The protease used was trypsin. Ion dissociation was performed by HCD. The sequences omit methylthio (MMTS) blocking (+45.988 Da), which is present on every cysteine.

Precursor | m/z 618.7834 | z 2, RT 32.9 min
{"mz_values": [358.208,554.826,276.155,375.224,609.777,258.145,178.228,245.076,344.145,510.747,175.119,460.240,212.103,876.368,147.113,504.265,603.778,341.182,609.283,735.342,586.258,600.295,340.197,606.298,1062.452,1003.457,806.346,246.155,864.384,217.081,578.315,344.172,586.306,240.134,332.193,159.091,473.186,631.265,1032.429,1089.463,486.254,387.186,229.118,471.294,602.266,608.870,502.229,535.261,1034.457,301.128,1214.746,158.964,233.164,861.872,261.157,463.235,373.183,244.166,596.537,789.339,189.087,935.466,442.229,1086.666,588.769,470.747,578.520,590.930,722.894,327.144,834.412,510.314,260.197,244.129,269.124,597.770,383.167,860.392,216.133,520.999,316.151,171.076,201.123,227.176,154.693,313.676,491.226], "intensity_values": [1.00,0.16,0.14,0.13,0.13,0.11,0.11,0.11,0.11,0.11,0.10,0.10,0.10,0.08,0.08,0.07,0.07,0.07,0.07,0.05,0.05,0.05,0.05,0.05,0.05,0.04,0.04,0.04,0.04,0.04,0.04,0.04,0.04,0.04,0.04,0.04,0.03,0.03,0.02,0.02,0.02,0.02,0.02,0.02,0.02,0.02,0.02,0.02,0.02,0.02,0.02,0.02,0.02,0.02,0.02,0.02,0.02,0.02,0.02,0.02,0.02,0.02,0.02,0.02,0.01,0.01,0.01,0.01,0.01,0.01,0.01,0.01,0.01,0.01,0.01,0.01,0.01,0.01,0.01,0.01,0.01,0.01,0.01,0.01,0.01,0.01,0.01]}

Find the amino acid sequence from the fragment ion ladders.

Precursor record: m/z 618.7834 | charge 2+ | neutral mass 1235.552 Da.

y ladder from the C-terminus, baseline water + proton = 19.018:
y1 175.119: +156.101 = R
y? 535.261: +360.142 = a gap of unknown composition
y? 606.298: +71.037 = A
y? 735.342: +129.044 = E
y? 864.384: +129.042 = E
MH+ - last y ion: 372.18 = possibly W + W

b ions read from the N-terminal end; the starting point is a proton (1.007):
b2 217.081: +216.074 = a gap consistent with D + T, or E + S
b3 373.183: +156.102 = R
b4 502.229: +129.046 = E
b5 631.265: +129.036 = E
b7 789.339: +158.074 = a gap consistent with A + S, or G + T
b8 876.368: +87.029 = S
b9 1062.452: +186.084 = W
The last b ion falls 156.10 short of MH+ minus water, which corresponds to R

From b 789.339, y 535.261 and the neutral mass: 87.03 = S

Result: {216.074}REEASSWR, incomplete where a mass is shown.

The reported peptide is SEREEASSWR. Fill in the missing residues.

SE weighs 216.075, for the gap of 216.074.
Total: 1235.553 Da calculated, 1235.552 Da from the precursor.

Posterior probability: 99%
Identified fragments: y1 at 175.119 | y4 at 535.261 | y5 at 606.298 | y6 at 735.342 | y7 at 864.384 | y8++ at 510.747 | b2 at 217.081 | b3 at 373.183 | b4 at 502.229 | b5 at 631.265 | b7 at 789.339 | b8 at 876.368 | b9 at 1062.452 | y2-NH3 at 344.172 | y8-NH3 at 1003.457 | a2 at 189.087 | a9 at 1034.457 | prec-H2O++ at 609.777 | immonium W at 159.091